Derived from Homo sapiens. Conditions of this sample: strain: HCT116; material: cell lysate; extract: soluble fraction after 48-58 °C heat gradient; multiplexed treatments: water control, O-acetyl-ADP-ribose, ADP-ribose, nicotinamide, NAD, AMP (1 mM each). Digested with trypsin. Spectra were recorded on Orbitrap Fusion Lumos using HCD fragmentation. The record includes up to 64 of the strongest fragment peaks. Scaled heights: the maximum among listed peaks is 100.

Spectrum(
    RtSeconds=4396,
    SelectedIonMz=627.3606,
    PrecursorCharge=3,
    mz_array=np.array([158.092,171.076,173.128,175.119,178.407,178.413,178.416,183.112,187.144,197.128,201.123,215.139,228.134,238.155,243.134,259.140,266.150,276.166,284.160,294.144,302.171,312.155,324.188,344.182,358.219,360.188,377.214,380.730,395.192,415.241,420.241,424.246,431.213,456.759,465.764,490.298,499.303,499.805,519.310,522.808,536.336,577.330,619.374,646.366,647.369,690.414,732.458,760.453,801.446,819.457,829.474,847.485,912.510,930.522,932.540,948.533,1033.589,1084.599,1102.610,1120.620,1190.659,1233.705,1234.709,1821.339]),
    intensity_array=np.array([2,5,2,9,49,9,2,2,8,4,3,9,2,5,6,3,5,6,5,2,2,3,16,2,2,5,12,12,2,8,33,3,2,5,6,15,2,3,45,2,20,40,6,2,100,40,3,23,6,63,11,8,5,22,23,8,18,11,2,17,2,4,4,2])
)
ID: [TMTpro]-DVQLSTIELSITTR
Certainty: 99%
Modified residues: a TMTpro tag on the N-terminus
Formula: C75[13C]7H143N19[15N]2O28
Calculated mass: 1879.0587 Da
Bond coverage: 13 of 13
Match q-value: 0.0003
Protein: Acylglycerol kinase, mitochondrial (AGK, Q53H12)
Taxon: Homo sapiens
Measured neutral mass: 1879.060 Da
Order not fixed by the main ion series: none
Labelled peaks:
  175.119 y1+
  276.166 y2+
  377.214 y3+
  490.298 y4+
  577.330 y5+
  690.414 y6+
  819.457 y7+
  932.540 y8+
  1033.589 y9+
  1120.620 y10+
  1233.705 y11+
  420.241 b1+
  519.310 b2+
  647.369 b3+
  760.453 b4+
  847.485 b5+
  948.533 b6+
  1190.659 b8+
  158.092 y1-NH3+
  259.140 y2-NH3+
  360.188 y3-NH3+
  801.446 y7-H2O+
  1102.610 y10-H2O+
  829.474 b5-H2O+
  930.522 b6-H2O+
  619.374 a3+
  732.458 a4+
  173.128 LS-CO internal
  183.112 LS-H2O internal
  187.144 TI-CO internal
  197.128 TI-H2O internal
  201.123 LS internal
  215.139 TI internal
  228.134 VQ internal
  243.134 IE internal
  284.160 LST-H2O internal
  302.171 LST internal
  344.182 TIE internal
  431.213 STIE internal
  1234.709 y11+ isotope